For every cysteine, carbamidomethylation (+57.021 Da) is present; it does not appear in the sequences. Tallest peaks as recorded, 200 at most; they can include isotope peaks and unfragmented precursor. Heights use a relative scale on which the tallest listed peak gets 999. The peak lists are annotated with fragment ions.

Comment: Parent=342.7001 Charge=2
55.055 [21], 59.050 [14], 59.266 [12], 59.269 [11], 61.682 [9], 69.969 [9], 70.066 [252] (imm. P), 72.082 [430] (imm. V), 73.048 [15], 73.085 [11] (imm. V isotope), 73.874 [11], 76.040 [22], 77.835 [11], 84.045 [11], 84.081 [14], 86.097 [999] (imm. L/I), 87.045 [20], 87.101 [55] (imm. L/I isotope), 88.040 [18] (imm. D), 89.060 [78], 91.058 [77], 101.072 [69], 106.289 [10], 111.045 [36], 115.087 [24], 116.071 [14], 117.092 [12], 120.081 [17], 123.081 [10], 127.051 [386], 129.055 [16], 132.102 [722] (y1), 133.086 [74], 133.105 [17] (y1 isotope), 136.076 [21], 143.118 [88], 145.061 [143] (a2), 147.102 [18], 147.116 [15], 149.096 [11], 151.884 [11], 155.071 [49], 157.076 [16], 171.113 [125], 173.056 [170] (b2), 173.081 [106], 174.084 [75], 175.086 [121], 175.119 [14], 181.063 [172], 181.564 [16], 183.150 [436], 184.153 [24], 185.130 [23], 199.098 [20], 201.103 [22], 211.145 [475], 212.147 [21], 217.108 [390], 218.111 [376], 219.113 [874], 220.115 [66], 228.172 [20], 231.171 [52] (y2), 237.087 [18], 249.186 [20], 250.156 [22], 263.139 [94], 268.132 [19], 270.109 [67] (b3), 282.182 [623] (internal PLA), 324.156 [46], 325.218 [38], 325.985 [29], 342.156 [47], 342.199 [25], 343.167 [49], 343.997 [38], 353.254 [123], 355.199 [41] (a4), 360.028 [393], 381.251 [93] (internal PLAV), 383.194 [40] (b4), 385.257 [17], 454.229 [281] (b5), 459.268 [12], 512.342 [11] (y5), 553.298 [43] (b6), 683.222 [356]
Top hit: GDPLAVL
Estimated probability: 90%
Other contenders: none found
Formula: C31H53N7O10
Monoisotopic mass: 683.3854 Da
Precursor mass error: +0.4 ppm
Backbone bonds with an ion: 5 of 6
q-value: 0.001
From protein: Pyruvate carboxylase (SMACR_05967, A0A8S8ZUM7)
Protein's organism: Sordaria macrospora
Termini: one end was not made by the enzyme
Residues whose order the peaks leave open: G1-D2

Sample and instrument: The sample comes from Sordaria macrospora. Recorded for this sample: material: mycelium; medium: Sordaria Westergaard's medium with 50 nM biotin and 40 mg/L arginine; time: 4 days growth; treatment: biotin boost 10 µM, 30 min; extract: biotin affinity purification (Strep-Tactin). The digesting enzyme was trypsin. Acquired on Q Exactive HF. Fragment peaks have been charge-reduced to 1+ wherever their charge could be determined.